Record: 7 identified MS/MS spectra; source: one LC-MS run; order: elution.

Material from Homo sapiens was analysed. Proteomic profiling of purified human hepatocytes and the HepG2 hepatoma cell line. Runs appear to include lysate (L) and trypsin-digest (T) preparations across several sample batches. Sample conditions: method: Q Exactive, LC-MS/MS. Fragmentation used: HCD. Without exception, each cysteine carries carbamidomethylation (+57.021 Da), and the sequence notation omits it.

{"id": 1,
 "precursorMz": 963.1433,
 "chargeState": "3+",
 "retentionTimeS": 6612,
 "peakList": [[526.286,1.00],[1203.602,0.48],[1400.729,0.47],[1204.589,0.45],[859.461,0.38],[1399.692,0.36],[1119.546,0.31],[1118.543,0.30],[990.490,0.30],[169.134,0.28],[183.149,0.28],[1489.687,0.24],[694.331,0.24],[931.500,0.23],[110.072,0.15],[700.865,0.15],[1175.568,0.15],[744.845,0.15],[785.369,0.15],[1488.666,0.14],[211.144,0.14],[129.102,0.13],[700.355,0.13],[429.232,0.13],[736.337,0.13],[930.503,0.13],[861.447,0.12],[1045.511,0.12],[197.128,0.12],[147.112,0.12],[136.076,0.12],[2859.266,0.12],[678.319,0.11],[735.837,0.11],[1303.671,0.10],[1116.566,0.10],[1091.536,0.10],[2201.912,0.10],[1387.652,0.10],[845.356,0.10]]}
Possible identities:
#1 PLETRTYEQGPDTPVSADAPVHPPALE (confident, 99%)
Modifications: none
Monoisotopic mass: 2886.4036 Da
Mass error: +1.6 ppm
Share of listed intensity explained: 64%
Neutral mass: 2886.408 Da
Peaks accounted for:
- y5, 526.286
- y12, 1203.602
- y8, 859.461
- b9 iso1, 1119.546
- b9, 1118.543
- b8, 990.490
- internal PV-CO, 169.134
- a2, 183.149
- b12^2, 694.331
- imm H, 110.072
- b10, 1175.568
- b13^2, 744.845
- b2, 211.144
- y14^2, 700.355
- y4, 429.232
- b13-NH3^2, 736.337
- y9, 930.503
- b7, 861.447
- y10, 1045.511
- internal PV, 197.128
- imm Y, 136.076
- b13-H2O^2, 735.837
- y11, 1116.566
- b12, 1387.652

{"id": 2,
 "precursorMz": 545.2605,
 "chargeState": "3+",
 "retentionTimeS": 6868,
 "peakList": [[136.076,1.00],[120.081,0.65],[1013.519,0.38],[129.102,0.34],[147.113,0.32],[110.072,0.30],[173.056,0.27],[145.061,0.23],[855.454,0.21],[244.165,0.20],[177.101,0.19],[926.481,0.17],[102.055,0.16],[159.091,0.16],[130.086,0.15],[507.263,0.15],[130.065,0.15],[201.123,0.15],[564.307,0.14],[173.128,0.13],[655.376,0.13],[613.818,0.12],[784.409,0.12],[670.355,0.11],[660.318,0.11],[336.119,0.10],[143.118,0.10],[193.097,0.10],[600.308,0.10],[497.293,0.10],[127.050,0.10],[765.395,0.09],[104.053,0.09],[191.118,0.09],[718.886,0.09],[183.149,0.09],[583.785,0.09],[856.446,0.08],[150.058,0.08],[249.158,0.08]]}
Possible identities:
#1 DGN[Deamidated]GYISAAELRHVM (confident, 99%)
Modifications: deamidation on N3
Monoisotopic mass: 1632.7566 Da
Mass error: +1.9 ppm
Share of listed intensity explained: 49%
Neutral mass: 1632.760 Da
Peaks accounted for:
- imm Y, 136.076
- y9, 1013.519
- imm H, 110.072
- b2, 173.056
- a2, 145.061
- y7, 855.454
- y8, 926.481
- imm E, 102.055
- y9^2, 507.263
- internal IS, 201.123
- internal IS-CO, 173.128
- y5, 655.376
- y6, 784.409
- internal N[Deamidated]GY, 336.119
- imm M, 104.053
- y1, 150.058

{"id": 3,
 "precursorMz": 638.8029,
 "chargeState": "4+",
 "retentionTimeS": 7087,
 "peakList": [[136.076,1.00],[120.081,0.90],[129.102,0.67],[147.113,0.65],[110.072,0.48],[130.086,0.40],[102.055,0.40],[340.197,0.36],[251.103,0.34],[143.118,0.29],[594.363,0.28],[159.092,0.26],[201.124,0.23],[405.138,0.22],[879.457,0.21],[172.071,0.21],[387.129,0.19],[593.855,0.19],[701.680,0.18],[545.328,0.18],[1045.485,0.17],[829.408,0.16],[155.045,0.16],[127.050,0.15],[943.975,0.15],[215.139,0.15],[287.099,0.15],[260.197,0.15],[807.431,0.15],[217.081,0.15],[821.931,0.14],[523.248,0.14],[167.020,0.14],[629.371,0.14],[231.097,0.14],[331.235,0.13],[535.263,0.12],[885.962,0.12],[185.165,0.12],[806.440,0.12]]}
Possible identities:
#1 GNDYDTEDGTGVRDYIHVVDLAK (probable, 90%)
Modifications: none
Monoisotopic mass: 2551.1827 Da
Mass error: -0.1 ppm
Share of listed intensity explained: 49%
Neutral mass: 2551.182 Da
Peaks accounted for:
- imm Y, 136.076
- y1-H2O, 129.102
- y1, 147.113
- imm H, 110.072
- y1-NH3, 130.086
- imm E, 102.055
- y2-NH3, 201.124
- y16^2, 879.457
- b2, 172.071
- y19^3, 701.680
- y5, 545.328
- b2-NH3, 155.045
- y17^2, 943.975
- b3, 287.099
- y3, 331.235

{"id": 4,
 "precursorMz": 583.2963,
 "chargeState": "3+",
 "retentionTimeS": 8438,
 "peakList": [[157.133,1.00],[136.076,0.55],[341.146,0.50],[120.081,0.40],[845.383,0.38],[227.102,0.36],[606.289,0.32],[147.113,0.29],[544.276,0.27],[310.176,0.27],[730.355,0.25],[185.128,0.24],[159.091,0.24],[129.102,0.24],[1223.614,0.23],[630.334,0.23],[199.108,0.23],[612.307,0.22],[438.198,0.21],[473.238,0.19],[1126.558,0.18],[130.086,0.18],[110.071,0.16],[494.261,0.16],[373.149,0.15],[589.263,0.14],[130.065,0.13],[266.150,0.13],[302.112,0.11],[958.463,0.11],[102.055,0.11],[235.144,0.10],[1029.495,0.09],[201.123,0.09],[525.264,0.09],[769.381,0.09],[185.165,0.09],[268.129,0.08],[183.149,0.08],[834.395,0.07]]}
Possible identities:
#1 ALPENPPAIDWAYYK (confident, 99%)
Modifications: none
Monoisotopic mass: 1746.8617 Da
Mass error: +3.1 ppm
Share of listed intensity explained: 82%
Neutral mass: 1746.867 Da
Peaks accounted for:
- a2, 157.133
- imm Y, 136.076
- internal PEN, 341.146
- y6, 845.383
- internal PE, 227.102
- internal PENPPA, 606.289
- y1, 147.113
- y4, 544.276
- y2, 310.176
- y5, 730.355
- b2, 185.128
- imm W, 159.091
- y1-H2O, 129.102
- y10, 1223.614
- internal PE-CO, 199.108
- y10^2, 612.307
- internal PENP, 438.198
- y3, 473.238
- y9, 1126.558
- y1-NH3, 130.086
- internal PPAID, 494.261
- internal DWA, 373.149
- internal PPA, 266.150
- internal DW, 302.112
- y7, 958.463
- imm E, 102.055
- y8, 1029.495
- b5, 525.264

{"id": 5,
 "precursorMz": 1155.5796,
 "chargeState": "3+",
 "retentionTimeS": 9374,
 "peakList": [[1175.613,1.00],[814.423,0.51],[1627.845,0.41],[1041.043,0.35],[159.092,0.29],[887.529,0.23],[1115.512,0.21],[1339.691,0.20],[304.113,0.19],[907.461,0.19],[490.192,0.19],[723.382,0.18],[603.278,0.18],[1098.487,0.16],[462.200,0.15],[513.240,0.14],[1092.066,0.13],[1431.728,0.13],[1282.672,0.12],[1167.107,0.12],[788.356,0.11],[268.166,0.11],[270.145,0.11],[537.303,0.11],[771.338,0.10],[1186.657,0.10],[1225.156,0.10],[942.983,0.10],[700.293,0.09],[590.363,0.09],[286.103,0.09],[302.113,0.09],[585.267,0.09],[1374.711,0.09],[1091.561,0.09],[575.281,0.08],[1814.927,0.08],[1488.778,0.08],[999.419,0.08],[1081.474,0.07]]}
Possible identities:
#1 TSDWLNANNVPATPVAWPSQEGQNPSLSSIRK (probable, 90%)
Modifications: none
Monoisotopic mass: 3463.7120 Da
Mass error: +1.4 ppm
Share of listed intensity explained: 88%
Neutral mass: 3463.717 Da
Peaks accounted for:
- y22^2, 1175.613
- y15^2, 814.423
- y15, 1627.845
- y19^2, 1041.043
- imm W, 159.092
- y8, 887.529
- b10, 1115.512
- b3, 304.113
- y16^2, 907.461
- b4, 490.192
- b5, 603.278
- b10-NH3, 1098.487
- a4, 462.200
- y20^2 iso1, 1092.066
- y27^2, 1431.728
- y22-NH3^2, 1167.107
- b7, 788.356
- internal VPA, 268.166
- internal PAT, 270.145
- internal PATPVA, 537.303
- b7-NH3, 771.338
- y11, 1186.657
- y23^2, 1225.156
- y17^2, 942.983
- b6-NH3, 700.293
- y5, 590.363
- b3-H2O, 286.103
- internal DW, 302.113
- b5-H2O, 585.267
- y26^2, 1374.711
- y20^2, 1091.561
- a5, 575.281
- b9-NH3, 999.419

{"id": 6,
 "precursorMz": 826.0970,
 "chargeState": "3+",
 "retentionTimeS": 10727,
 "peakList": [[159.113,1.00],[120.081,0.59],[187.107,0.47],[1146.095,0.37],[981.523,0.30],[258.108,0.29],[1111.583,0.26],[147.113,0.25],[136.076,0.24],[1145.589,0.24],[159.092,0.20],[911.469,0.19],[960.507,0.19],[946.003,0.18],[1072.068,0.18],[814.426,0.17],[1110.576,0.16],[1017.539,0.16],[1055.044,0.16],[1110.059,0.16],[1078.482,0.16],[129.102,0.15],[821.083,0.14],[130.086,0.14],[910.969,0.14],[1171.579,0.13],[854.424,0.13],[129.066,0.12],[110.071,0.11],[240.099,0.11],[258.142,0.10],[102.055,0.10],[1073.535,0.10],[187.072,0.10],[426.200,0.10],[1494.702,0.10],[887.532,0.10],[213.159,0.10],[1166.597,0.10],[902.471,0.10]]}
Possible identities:
#1 SVAGEIVLITGAGHGIGRQTTYEF (probable, 90%)
Modifications: none
Monoisotopic mass: 2475.2758 Da
Mass error: -2.7 ppm
Share of listed intensity explained: 63%
Neutral mass: 2475.269 Da
Peaks accounted for:
- a2, 159.113
- imm F, 120.081
- b2, 187.107
- y22^2 iso1, 1146.095
- internal AGE, 258.108
- imm Y, 136.076
- y22^2, 1145.589
- y17^2 iso1, 911.469
- y18^2, 960.507
- y21^2, 1110.059
- y17^2, 910.969
- y10, 1171.579
- y16^2, 854.424
- internal AG, 129.066
- imm H, 110.071
- internal AGE-H2O, 240.099
- b3, 258.142
- imm E, 102.055
- internal GE, 187.072
- b5-H2O, 426.200
- internal IV, 213.159
- y17-NH3^2, 902.471

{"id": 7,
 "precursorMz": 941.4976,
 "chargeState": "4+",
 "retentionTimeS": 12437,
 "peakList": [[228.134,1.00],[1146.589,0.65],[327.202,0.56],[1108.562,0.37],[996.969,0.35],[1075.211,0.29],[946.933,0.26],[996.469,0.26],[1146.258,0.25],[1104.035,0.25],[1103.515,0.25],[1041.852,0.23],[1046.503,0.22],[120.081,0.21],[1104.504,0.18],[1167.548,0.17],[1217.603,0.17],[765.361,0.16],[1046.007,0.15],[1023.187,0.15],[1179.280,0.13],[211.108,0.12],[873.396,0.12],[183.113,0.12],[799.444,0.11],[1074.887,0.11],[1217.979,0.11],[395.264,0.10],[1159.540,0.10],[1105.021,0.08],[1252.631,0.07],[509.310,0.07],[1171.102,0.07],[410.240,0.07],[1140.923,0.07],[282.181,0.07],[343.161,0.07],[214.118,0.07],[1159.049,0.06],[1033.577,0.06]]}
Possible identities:
#1 LNVITVGPRGPLLVQDVVFTDEMAHFDRERIPE (probable, 90%)
Modifications: none
Monoisotopic mass: 3761.9563 Da
Mass error: +1.3 ppm
Share of listed intensity explained: 74%
Neutral mass: 3761.961 Da
Peaks accounted for:
- b2, 228.134
- y30^3 iso1, 1146.589
- b3, 327.202
- y29^3, 1108.562
- y16^2 iso1, 996.969
- y15^2, 946.933
- y16^2, 996.469
- y30^3, 1146.258
- y18^2, 1103.515
- y27^3, 1041.852
- y17^2 iso1, 1046.503
- imm F, 120.081
- y19^2, 1167.548
- y12^2, 765.361
- y17^2, 1046.007
- y31^3, 1179.280
- b2-NH3, 211.108
- y14^2, 873.396
- y6, 799.444
- y28^3, 1074.887
- internal VQD, 343.161
- internal NV, 214.118